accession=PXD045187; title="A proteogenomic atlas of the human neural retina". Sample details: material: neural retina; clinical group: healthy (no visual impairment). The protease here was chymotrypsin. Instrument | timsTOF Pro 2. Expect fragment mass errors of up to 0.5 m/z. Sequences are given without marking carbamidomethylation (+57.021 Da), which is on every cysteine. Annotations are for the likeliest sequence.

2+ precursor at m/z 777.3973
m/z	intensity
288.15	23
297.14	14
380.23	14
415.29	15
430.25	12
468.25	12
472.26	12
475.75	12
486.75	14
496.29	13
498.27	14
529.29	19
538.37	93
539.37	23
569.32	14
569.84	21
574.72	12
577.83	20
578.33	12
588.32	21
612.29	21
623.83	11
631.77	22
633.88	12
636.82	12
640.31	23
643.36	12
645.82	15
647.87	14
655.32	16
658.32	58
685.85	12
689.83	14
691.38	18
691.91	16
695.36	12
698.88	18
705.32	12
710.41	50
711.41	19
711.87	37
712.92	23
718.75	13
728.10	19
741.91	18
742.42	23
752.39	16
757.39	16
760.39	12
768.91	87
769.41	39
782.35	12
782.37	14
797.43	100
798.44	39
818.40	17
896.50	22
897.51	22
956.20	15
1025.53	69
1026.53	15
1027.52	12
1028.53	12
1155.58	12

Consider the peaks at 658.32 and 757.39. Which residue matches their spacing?
The two peaks differ by 99.07; this matches valine (V), residue mass 99.07.

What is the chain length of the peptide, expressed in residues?
The peptide has 14 residues.

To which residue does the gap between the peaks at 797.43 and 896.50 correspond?
The spacing of 99.07 matches valine (V), whose residue mass is 99.07.

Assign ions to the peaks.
{"y4": 538.37, "y6 +GD": 710.41, "y7 +S": 797.43, "y8 +V": 896.50, "y9 +E": 1025.53, "y11++ +LQ": 633.88, "y12++ +D": 691.38, "b3 +TAD": 288.15, "b5 +LQ": 529.29, "b6 +E": 658.32, "b7 +V": 757.39, "b13++": 711.87, "b6-H2O": 640.31, "y4 13C": 539.37, "y6 13C": 711.41, "y7 13C": 798.44, "y9 13C": 1026.53}

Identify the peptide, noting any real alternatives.
TADLQEVSGDHRLL [secure]

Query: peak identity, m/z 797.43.
m/z 797.43 is labelled y7, which refers to the last 7 residues (SGDHRLL), charge 1+.

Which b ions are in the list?
b3, b5, b6, b7 and b13.

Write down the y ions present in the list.
y4, y6, y7, y8, y9, y11 and y12.

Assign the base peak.
m/z 797.43 is assigned as y7, that is, the last 7 residues (SGDHRLL), charge 1+.